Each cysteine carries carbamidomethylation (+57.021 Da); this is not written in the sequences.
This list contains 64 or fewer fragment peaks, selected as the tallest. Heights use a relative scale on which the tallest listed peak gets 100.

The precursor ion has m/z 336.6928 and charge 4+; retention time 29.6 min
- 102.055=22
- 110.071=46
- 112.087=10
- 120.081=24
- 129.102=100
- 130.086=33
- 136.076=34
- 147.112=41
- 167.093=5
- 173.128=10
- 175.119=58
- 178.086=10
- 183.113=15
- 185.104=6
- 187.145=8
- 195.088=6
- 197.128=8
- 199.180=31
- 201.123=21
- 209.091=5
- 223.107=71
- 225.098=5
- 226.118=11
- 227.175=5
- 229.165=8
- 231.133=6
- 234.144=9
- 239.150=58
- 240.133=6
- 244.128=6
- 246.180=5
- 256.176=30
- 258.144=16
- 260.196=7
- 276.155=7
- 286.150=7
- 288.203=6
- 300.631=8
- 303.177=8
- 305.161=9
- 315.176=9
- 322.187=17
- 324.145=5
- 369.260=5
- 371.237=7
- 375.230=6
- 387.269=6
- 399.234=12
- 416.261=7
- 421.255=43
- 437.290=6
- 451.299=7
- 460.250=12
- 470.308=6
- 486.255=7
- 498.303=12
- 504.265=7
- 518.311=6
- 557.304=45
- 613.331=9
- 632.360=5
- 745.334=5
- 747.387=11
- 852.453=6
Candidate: VRIEVDKEVEK
Chance of being right: 0.99
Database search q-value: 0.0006 | Stretches of unproven order: V1-R2, E8-V9
Assignments:
- 102.055=22 <immonium E>
- 110.071=46 <?>
- 112.087=10 <immonium R-NH3>
- 120.081=24 <b2-NH3(2+)>
- 129.102=100 <y1-H2O>
- 130.086=33 <y1-NH3>
- 136.076=34 <?>
- 147.112=41 <y1>
- 167.093=5 <?>
- 173.128=10 <?>
- 175.119=58 <?>
- 178.086=10 <?>
- 183.113=15 <?>
- 185.104=6 <?>
- 187.145=8 <?>
- 195.088=6 <?>
- 197.128=8 <?>
- 199.180=31 <?>
- 201.123=21 <?>
- 209.091=5 <?>
- 223.107=71 <?>
- 225.098=5 <?>
- 226.118=11 <?>
- 227.175=5 <?>
- 229.165=8 <?>
- 231.133=6 <?>
- 234.144=9 <?>
- 239.150=58 <b2-NH3>
- 240.133=6 <?>
- 244.128=6 <?>
- 246.180=5 <?>
- 256.176=30 <b2>
- 258.144=16 <y2-H2O>
- 260.196=7 <?>
- 276.155=7 <y2>
- 286.150=7 <?>
- 288.203=6 <?>
- 300.631=8 <?>
- 303.177=8 <?>
- 305.161=9 <?>
- 315.176=9 <?>
- 322.187=17 <?>
- 324.145=5 <?>
- 369.260=5 <b3>
- 371.237=7 <?>
- 375.230=6 <?>
- 387.269=6 <?>
- 399.234=12 <int. RIE>
- 416.261=7 <?>
- 421.255=43 <?>
- 437.290=6 <?>
- 451.299=7 <?>
- 460.250=12 <?>
- 470.308=6 <a4>
- 486.255=7 <y4-H2O>
- 498.303=12 <b4>
- 504.265=7 <y4>
- 518.311=6 <?>
- 557.304=45 <?>
- 613.331=9 <?>
- 632.360=5 <y5>
- 745.334=5 <?>
- 747.387=11 <y6>
- 852.453=6 <?>

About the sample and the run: The biological material was derived from Schistosoma mansoni. Conditions of this sample: material: male head; time: adult, 45 days after mouse infection; sex: male. Protein digestion was performed with trypsin.